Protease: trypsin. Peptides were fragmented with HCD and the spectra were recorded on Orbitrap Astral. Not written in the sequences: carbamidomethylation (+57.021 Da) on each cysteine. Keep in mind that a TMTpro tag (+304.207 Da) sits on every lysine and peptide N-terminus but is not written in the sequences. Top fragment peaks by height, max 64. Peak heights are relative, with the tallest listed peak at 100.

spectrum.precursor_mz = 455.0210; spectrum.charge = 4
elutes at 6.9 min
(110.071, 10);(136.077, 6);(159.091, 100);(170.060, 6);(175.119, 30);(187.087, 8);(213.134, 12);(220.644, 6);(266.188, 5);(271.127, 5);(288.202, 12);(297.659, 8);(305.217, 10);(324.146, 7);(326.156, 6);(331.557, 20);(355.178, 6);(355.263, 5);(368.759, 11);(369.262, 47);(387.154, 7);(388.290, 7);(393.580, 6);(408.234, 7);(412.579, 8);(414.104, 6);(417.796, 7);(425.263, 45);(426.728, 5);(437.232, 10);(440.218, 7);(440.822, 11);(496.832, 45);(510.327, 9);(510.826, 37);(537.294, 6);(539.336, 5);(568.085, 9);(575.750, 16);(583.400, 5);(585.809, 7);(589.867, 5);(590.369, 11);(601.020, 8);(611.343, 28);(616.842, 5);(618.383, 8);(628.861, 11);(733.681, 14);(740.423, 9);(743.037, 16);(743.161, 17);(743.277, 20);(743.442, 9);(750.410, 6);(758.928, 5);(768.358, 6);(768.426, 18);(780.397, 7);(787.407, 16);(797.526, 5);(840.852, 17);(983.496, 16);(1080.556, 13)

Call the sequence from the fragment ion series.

Precursor m/z 455.0210 at 4+ works out to 1816.055 Da neutral mass.

y ladder from the C-terminus, baseline water + proton = 19.018:
y1 175.119: +156.101 = R
y2 288.202: +113.083 = L/I
y3 425.263: +137.061 = H
y4 611.343: +186.080 = W
y6 983.496: +372.153 = tentatively W + W
y7 1080.556: +97.060 = P
Remaining mass between the last y ion and MH+: 736.51 = K(+304.21) with the terminal +304.21

Together the steps give KP[372.153 Da]WHLR, with each open stretch written as its mass. Leu and Ile weigh the same, so both are written L.

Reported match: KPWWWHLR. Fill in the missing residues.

The gap of 372.153 is WW, calculated 372.159.
Total: 1816.055 Da calculated, 1816.055 Da from the precursor.

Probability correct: 99%
Fragment ions: 110.071 imm(H); 159.091 imm(W); 175.119 y1; 213.134 y3++; 288.202 y2; 297.659 y4-NH3++; 305.217 cleaved tag; 324.146 internal WH; 369.262 b1++; 408.234 y3-NH3; 417.796 b2++; 425.263 y3; 437.232 internal WHL; 510.826 b3++; 611.343 y4; 780.397 y5-NH3; 983.496 y6; 1080.556 y7